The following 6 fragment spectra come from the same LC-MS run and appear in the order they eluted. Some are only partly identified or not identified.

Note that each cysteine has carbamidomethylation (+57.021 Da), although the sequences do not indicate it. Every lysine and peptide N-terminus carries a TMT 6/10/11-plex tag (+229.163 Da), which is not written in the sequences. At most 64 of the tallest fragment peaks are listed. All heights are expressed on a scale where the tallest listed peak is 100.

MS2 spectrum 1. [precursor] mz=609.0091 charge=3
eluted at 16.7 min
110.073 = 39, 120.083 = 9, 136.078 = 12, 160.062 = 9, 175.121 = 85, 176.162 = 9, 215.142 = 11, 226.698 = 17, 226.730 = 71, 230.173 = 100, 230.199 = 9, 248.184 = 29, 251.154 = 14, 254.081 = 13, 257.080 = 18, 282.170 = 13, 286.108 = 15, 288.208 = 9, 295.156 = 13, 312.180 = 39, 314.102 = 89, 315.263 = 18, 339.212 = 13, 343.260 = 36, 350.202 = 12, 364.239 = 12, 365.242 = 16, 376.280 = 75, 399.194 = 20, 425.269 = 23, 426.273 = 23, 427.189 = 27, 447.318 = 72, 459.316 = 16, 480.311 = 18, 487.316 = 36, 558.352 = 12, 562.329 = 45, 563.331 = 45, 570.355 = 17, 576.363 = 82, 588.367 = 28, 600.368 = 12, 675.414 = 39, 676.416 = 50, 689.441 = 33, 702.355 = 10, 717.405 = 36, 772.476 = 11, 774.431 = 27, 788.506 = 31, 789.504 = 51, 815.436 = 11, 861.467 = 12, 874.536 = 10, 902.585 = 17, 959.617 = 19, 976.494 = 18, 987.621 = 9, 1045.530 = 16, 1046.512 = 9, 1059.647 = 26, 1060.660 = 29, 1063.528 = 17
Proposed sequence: SGITEGSDSALEAK isolated at M+2 (99%)
Molecular formula: C71[13C]8H133N17[15N]2O29
Peak identities:
110.073 = 39 unknown, 120.083 = 9 unknown, 136.078 = 12 unknown, 160.062 = 9 unknown, 175.121 = 85 unknown, 176.162 = 9 unknown, 215.142 = 11 unknown, 226.698 = 17 unknown, 226.730 = 71 unknown, 230.173 = 100 cleaved tag, 230.199 = 9 unknown, 248.184 = 29 unknown, 251.154 = 14 unknown, 254.081 = 13 unknown, 257.080 = 18 unknown, 282.170 = 13 unknown, 286.108 = 15 unknown, 288.208 = 9 unknown, 295.156 = 13 unknown, 312.180 = 39 unknown, 314.102 = 89 unknown, 315.263 = 18 unknown, 339.212 = 13 unknown, 343.260 = 36 unknown, 350.202 = 12 unknown, 364.239 = 12 unknown, 365.242 = 16 unknown, 376.280 = 75 y1, 399.194 = 20 unknown, 425.269 = 23 unknown, 426.273 = 23 unknown, 427.189 = 27 unknown, 447.318 = 72 y2, 459.316 = 16 a3, 480.311 = 18 unknown, 487.316 = 36 b3, 558.352 = 12 y3-H2O, 562.329 = 45 unknown, 563.331 = 45 unknown, 570.355 = 17 b4-H2O, 576.363 = 82 y3, 588.367 = 28 b4, 600.368 = 12 unknown, 675.414 = 39 unknown, 676.416 = 50 unknown, 689.441 = 33 y4, 702.355 = 10 unknown, 717.405 = 36 b5, 772.476 = 11 unknown, 774.431 = 27 b6, 788.506 = 31 unknown, 789.504 = 51 unknown, 815.436 = 11 unknown, 861.467 = 12 b7, 874.536 = 10 unknown, 902.585 = 17 unknown, 959.617 = 19 unknown, 976.494 = 18 b8, 987.621 = 9 unknown, 1045.530 = 16 b9-H2O, 1046.512 = 9 unknown, 1059.647 = 26 unknown, 1060.660 = 29 unknown, 1063.528 = 17 b9

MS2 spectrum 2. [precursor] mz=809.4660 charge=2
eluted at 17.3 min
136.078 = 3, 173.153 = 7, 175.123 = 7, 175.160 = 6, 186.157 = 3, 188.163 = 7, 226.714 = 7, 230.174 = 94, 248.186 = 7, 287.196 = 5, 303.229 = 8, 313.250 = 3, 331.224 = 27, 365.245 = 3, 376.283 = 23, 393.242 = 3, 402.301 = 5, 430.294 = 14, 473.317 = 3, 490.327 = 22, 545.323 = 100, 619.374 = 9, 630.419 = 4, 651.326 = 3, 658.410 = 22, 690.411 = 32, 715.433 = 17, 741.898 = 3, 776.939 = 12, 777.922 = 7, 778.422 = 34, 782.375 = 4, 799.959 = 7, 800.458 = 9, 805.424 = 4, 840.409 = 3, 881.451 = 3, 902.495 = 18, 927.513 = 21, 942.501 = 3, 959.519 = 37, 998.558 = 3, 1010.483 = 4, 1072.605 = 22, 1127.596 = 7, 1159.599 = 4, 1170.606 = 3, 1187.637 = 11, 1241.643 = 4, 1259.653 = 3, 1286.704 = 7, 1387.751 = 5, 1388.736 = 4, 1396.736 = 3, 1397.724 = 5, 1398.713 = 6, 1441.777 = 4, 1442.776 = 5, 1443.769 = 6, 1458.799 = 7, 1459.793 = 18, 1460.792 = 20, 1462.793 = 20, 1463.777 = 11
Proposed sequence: TVDIGPDAENK isolated at M+1 (99%)
Molecular formula: C64[13C]8H119N15[15N]2O24
Peak identities:
136.078 = 3 unknown, 173.153 = 7 unknown, 175.123 = 7 unknown, 175.160 = 6 unknown, 186.157 = 3 unknown, 188.163 = 7 unknown, 226.714 = 7 unknown, 230.174 = 94 cleaved tag, 248.186 = 7 unknown, 287.196 = 5 unknown, 303.229 = 8 a1, 313.250 = 3 unknown, 331.224 = 27 b1, 365.245 = 3 unknown, 376.283 = 23 y1, 393.242 = 3 unknown, 402.301 = 5 a2, 430.294 = 14 b2, 473.317 = 3 unknown, 490.327 = 22 y2, 545.323 = 100 b3, 619.374 = 9 y3, 630.419 = 4 a4, 651.326 = 3 unknown, 658.410 = 22 b4, 690.411 = 32 y4, 715.433 = 17 b5, 741.898 = 3 unknown, 776.939 = 12 unknown, 777.922 = 7 unknown, 778.422 = 34 unknown, 782.375 = 4 unknown, 799.959 = 7 prec-H2O(2+), 800.458 = 9 prec-NH3(2+), 805.424 = 4 unknown, 840.409 = 3 unknown, 881.451 = 3 unknown, 902.495 = 18 y6, 927.513 = 21 b7, 942.501 = 3 unknown, 959.519 = 37 y7, 998.558 = 3 b8, 1010.483 = 4 unknown, 1072.605 = 22 y8, 1127.596 = 7 b9, 1159.599 = 4 unknown, 1170.606 = 3 y9-NH3, 1187.637 = 11 y9, 1241.643 = 4 b10, 1259.653 = 3 unknown, 1286.704 = 7 y10, 1387.751 = 5 unknown, 1388.736 = 4 unknown, 1396.736 = 3 unknown, 1397.724 = 5 unknown, 1398.713 = 6 unknown, 1441.777 = 4 unknown, 1442.776 = 5 unknown, 1443.769 = 6 unknown, 1458.799 = 7 unknown, 1459.793 = 18 unknown, 1460.792 = 20 unknown, 1462.793 = 20 unknown, 1463.777 = 11 unknown

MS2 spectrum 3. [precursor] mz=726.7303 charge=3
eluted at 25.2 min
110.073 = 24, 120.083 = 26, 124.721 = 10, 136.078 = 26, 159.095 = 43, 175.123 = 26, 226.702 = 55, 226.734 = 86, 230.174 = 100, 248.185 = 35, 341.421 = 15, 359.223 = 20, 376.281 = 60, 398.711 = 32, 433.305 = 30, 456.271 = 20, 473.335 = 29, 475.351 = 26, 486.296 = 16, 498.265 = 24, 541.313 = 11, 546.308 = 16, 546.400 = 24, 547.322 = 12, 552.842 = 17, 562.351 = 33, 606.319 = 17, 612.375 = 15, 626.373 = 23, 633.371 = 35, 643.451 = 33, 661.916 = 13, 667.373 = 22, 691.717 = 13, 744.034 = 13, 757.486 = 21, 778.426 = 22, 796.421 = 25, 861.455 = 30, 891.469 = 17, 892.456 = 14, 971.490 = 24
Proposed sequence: EPPNEQAVLNMYEGK isolated at M+1 (75%); EPPNEQAVLN(deam)MYEGK (20%)
Peak identities for the leading candidate:
110.073 = 24 unknown, 120.083 = 26 unknown, 124.721 = 10 unknown, 136.078 = 26 imm. Y, 159.095 = 43 unknown, 175.123 = 26 unknown, 226.702 = 55 unknown, 226.734 = 86 unknown, 230.174 = 100 cleaved tag, 248.185 = 35 unknown, 341.421 = 15 unknown, 359.223 = 20 b1, 376.281 = 60 y1, 398.711 = 32 unknown, 433.305 = 30 y2, 456.271 = 20 b2, 473.335 = 29 unknown, 475.351 = 26 unknown, 486.296 = 16 unknown, 498.265 = 24 unknown, 541.313 = 11 unknown, 546.308 = 16 unknown, 546.400 = 24 unknown, 547.322 = 12 unknown, 552.842 = 17 unknown, 562.351 = 33 y3, 606.319 = 17 unknown, 612.375 = 15 unknown, 626.373 = 23 unknown, 633.371 = 35 unknown, 643.451 = 33 unknown, 661.916 = 13 unknown, 667.373 = 22 b4, 691.717 = 13 unknown, 744.034 = 13 unknown, 757.486 = 21 unknown, 778.426 = 22 unknown, 796.421 = 25 b5, 861.455 = 30 y13(2+), 891.469 = 17 unknown, 892.456 = 14 unknown, 971.490 = 24 unknown

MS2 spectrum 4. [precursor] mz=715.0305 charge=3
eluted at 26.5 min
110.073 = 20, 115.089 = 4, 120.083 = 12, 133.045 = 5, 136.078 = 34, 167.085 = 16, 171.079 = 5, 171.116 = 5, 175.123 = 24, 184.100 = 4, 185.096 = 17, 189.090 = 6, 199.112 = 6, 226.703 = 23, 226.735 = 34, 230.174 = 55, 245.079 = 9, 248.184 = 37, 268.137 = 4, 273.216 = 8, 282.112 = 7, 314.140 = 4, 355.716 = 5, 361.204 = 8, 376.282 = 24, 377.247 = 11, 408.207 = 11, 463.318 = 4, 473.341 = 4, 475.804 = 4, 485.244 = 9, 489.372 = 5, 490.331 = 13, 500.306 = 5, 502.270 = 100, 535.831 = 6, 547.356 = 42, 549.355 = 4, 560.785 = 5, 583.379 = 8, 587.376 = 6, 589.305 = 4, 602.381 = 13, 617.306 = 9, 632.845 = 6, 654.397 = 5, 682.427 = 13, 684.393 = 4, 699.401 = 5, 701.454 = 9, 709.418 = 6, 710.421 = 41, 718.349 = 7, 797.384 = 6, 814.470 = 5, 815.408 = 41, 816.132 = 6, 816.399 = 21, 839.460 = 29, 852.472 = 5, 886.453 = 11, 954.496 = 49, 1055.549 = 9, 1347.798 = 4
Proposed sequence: FLGYEDTTTAPTDPTER (99%)
Molecular formula: C91[13C]4H144N21[15N]O34
Peak identities:
110.073 = 20 unknown, 115.089 = 4 unknown, 120.083 = 12 imm. F, 133.045 = 5 unknown, 136.078 = 34 imm. Y, 167.085 = 16 unknown, 171.079 = 5 unknown, 171.116 = 5 int LG, 175.123 = 24 y1, 184.100 = 4 unknown, 185.096 = 17 unknown, 189.090 = 6 unknown, 199.112 = 6 int PT, 226.703 = 23 unknown, 226.735 = 34 unknown, 230.174 = 55 cleaved tag, 245.079 = 9 int ED, 248.184 = 37 unknown, 268.137 = 4 unknown, 273.216 = 8 unknown, 282.112 = 7 unknown, 314.140 = 4 int PTD, 355.716 = 5 unknown, 361.204 = 8 unknown, 376.282 = 24 unknown, 377.247 = 11 b1, 408.207 = 11 y7(2+), 463.318 = 4 unknown, 473.341 = 4 unknown, 475.804 = 4 unknown, 485.244 = 9 y4-NH3, 489.372 = 5 unknown, 490.331 = 13 b2, 500.306 = 5 unknown, 502.270 = 100 y4, 535.831 = 6 unknown, 547.356 = 42 b3, 549.355 = 4 unknown, 560.785 = 5 unknown, 583.379 = 8 unknown, 587.376 = 6 unknown, 589.305 = 4 unknown, 602.381 = 13 unknown, 617.306 = 9 y5, 632.845 = 6 unknown, 654.397 = 5 unknown, 682.427 = 13 a4, 684.393 = 4 unknown, 699.401 = 5 unknown, 701.454 = 9 unknown, 709.418 = 6 unknown, 710.421 = 41 b4, 718.349 = 7 y6, 797.384 = 6 y7-H2O, 814.470 = 5 unknown, 815.408 = 41 y7, 816.132 = 6 unknown, 816.399 = 21 y7 isotope, 839.460 = 29 b5, 852.472 = 5 unknown, 886.453 = 11 y8, 954.496 = 49 b6, 1055.549 = 9 b7, 1347.798 = 4 unknown

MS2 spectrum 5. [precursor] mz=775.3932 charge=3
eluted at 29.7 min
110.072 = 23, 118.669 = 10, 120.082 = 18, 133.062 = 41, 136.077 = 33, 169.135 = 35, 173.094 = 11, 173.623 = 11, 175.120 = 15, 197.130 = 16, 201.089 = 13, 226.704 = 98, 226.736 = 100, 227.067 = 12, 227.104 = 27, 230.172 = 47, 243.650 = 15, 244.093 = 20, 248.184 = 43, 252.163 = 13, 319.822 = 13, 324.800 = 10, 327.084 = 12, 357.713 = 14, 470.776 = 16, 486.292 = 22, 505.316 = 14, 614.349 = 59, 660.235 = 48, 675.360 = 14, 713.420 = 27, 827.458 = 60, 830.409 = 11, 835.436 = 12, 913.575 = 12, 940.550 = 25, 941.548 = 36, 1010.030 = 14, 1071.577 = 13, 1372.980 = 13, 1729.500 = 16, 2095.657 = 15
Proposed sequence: GAQQVNLPVPEGCTDPVAEN (90%)
Molecular formula: C95[13C]4H159N26[15N]O35S
Peak identities:
110.072 = 23 unknown, 118.669 = 10 unknown, 120.082 = 18 unknown, 133.062 = 41 y1, 136.077 = 33 unknown, 169.135 = 35 unknown, 173.094 = 11 unknown, 173.623 = 11 unknown, 175.120 = 15 unknown, 197.130 = 16 unknown, 201.089 = 13 unknown, 226.704 = 98 unknown, 226.736 = 100 unknown, 227.067 = 12 unknown, 227.104 = 27 unknown, 230.172 = 47 cleaved tag, 243.650 = 15 unknown, 244.093 = 20 y2-H2O, 248.184 = 43 unknown, 252.163 = 13 unknown, 319.822 = 13 unknown, 324.800 = 10 unknown, 327.084 = 12 unknown, 357.713 = 14 unknown, 470.776 = 16 unknown, 486.292 = 22 b3, 505.316 = 14 unknown, 614.349 = 59 b4, 660.235 = 48 int PEGCTD, 675.360 = 14 unknown, 713.420 = 27 b5, 827.458 = 60 b6, 830.409 = 11 unknown, 835.436 = 12 unknown, 913.575 = 12 unknown, 940.550 = 25 b7, 941.548 = 36 unknown, 1010.030 = 14 unknown, 1071.577 = 13 unknown, 1372.980 = 13 unknown, 1729.500 = 16 unknown, 2095.657 = 15 unknown

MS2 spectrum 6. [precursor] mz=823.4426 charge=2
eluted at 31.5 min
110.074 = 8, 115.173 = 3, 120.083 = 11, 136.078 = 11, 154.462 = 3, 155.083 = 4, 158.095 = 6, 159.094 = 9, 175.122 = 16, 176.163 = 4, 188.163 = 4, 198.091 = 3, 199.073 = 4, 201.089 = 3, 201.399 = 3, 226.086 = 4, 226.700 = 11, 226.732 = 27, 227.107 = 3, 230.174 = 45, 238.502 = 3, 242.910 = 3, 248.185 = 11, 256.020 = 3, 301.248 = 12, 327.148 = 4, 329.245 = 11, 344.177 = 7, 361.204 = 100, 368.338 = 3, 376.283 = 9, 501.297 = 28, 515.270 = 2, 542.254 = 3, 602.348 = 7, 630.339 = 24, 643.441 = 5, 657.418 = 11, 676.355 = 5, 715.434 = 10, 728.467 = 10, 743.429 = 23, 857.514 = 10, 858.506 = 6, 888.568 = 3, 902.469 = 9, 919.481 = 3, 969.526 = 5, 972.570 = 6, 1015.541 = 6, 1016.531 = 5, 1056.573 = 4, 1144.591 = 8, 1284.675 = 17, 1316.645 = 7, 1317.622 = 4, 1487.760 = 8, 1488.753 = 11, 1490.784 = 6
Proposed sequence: VGDELPESIDWR isolated at M+1 (99%)
Molecular formula: C70[13C]4H114N17[15N]O24
Peak identities:
110.074 = 8 unknown, 115.173 = 3 unknown, 120.083 = 11 unknown, 136.078 = 11 unknown, 154.462 = 3 unknown, 155.083 = 4 unknown, 158.095 = 6 y1-NH3, 159.094 = 9 imm. W, 175.122 = 16 y1, 176.163 = 4 unknown, 188.163 = 4 unknown, 198.091 = 3 unknown, 199.073 = 4 unknown, 201.089 = 3 unknown, 201.399 = 3 unknown, 226.086 = 4 unknown, 226.700 = 11 unknown, 226.732 = 27 unknown, 227.107 = 3 int PE, 230.174 = 45 cleaved tag, 238.502 = 3 unknown, 242.910 = 3 unknown, 248.185 = 11 unknown, 256.020 = 3 unknown, 301.248 = 12 a1, 327.148 = 4 unknown, 329.245 = 11 b1, 344.177 = 7 y2-NH3, 361.204 = 100 y2, 368.338 = 3 unknown, 376.283 = 9 unknown, 501.297 = 28 b3, 515.270 = 2 unknown, 542.254 = 3 int PESID, 602.348 = 7 a4, 630.339 = 24 b4, 643.441 = 5 unknown, 657.418 = 11 unknown, 676.355 = 5 y5, 715.434 = 10 a5, 728.467 = 10 unknown, 743.429 = 23 b5, 857.514 = 10 unknown, 858.506 = 6 unknown, 888.568 = 3 unknown, 902.469 = 9 y7, 919.481 = 3 unknown, 969.526 = 5 b7, 972.570 = 6 unknown, 1015.541 = 6 y8, 1016.531 = 5 y8 isotope, 1056.573 = 4 b8, 1144.591 = 8 y9, 1284.675 = 17 b10, 1316.645 = 7 y11, 1317.622 = 4 unknown, 1487.760 = 8 unknown, 1488.753 = 11 unknown, 1490.784 = 6 unknown

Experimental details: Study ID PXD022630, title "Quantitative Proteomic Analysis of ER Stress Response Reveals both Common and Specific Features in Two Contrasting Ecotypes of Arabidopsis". Sample organism: Arabidopsis thaliana. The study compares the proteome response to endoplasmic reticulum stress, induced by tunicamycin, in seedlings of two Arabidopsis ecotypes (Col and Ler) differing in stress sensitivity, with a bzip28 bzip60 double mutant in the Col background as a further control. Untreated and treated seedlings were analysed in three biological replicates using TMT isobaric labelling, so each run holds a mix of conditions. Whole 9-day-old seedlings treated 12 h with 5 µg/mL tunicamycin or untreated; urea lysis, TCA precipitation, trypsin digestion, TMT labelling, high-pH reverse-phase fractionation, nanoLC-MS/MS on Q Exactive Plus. Digestion of the proteins employed trypsin. Ions fragmented via HCD.